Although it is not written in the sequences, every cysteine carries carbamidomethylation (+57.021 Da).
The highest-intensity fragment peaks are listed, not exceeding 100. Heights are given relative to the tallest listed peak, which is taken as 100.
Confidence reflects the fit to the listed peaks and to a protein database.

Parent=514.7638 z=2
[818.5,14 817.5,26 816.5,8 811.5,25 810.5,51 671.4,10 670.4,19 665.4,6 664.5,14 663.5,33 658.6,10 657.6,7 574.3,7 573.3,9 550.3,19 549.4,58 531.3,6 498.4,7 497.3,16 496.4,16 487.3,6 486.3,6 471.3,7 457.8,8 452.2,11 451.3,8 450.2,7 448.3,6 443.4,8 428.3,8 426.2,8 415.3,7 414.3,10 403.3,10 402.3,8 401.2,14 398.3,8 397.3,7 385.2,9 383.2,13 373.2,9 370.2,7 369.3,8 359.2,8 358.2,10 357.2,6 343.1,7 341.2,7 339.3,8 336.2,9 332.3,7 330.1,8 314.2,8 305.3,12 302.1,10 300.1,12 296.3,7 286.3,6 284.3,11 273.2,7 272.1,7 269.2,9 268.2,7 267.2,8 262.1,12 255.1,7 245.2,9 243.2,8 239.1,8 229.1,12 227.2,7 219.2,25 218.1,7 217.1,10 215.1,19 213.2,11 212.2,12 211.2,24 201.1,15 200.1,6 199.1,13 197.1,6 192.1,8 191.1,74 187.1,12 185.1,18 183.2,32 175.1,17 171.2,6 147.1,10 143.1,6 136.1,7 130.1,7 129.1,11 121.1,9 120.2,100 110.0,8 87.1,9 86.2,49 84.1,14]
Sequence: AFFNPFSAK (99%)
Mods: none; Elemental formula: C51H69N11O12; Precursor error: +0.3 ppm; Intensity explained: 30%; Species: Toxoplasma gondii; Stretches of unproven order: A1-F2, P5-F6, S7-A8
Annotated peaks: Imm-F 120.2, a2+ 191.1, y5+ 549.4, y7+ 810.5, y6+ 663.5, b2+ 219.2, y5+ isotope 550.3, y6+ isotope 664.5, y3+ 305.3, y1+ 147.1, y6++ 332.3

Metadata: The sample comes from Toxoplasma gondii. The peptides result from digestion with trypsin. Acquired on Orbitrap Eclipse. Fragment tolerance: 0.5 m/z.